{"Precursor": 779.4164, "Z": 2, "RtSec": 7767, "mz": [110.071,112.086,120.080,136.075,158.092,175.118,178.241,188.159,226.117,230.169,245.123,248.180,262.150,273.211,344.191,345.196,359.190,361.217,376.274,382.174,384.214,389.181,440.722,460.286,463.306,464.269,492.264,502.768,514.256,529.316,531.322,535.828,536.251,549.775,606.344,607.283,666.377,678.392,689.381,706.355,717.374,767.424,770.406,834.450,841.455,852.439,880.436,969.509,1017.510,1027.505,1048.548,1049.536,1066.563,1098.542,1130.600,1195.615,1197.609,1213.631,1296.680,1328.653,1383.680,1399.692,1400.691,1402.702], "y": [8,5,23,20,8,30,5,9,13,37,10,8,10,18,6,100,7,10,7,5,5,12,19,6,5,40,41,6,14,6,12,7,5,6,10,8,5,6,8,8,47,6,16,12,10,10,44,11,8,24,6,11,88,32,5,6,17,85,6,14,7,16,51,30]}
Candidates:
- [TMT6plex]-DFPQYFAVVSR | high
Mods: a TMT 6/10/11-plex tag on the N-terminus | Share of listed intensity explained: 74% | Bond coverage: 10 of 10 | Measured neutral mass: 1556.818 Da | Order not fixed by the main ion series: none
Fragment matches:
112.086,immonium R-NH3
120.080,immonium F
136.075,immonium Y
158.092,y1-NH3
175.118,y1
226.117,internal PQ
230.169,cleaved tag
245.123,y2-NH3
262.150,y2
344.191,y3-NH3
345.196,b1
361.217,y3
382.174,internal YFA
389.181,internal PQY
460.286,y4
464.269,a2
492.264,b2
531.322,y5
536.251,internal FPQY
607.283,internal PQYFA
678.392,y6
689.381,a4
706.355,internal PQYFAV
717.374,b4
770.406,parent-H2O++
841.455,y7
852.439,a5
880.436,b5
969.509,y8
1027.505,b6
1048.548,y9-H2O
1049.536,y9-NH3
1066.563,y9
1098.542,b7
1195.615,y10-H2O
1197.609,b8
1213.631,y10
1296.680,b9

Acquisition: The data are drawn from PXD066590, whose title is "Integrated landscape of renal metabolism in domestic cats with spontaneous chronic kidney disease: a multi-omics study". Sample origin: Felis catus. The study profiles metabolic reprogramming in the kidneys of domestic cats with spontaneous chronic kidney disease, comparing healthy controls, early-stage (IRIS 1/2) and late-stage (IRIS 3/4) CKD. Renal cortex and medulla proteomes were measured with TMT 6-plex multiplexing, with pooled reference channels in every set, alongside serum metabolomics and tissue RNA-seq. Conditions of this sample: material: kidney cortex. For digestion, trypsin was used. The instrument was Orbitrap Fusion Lumos.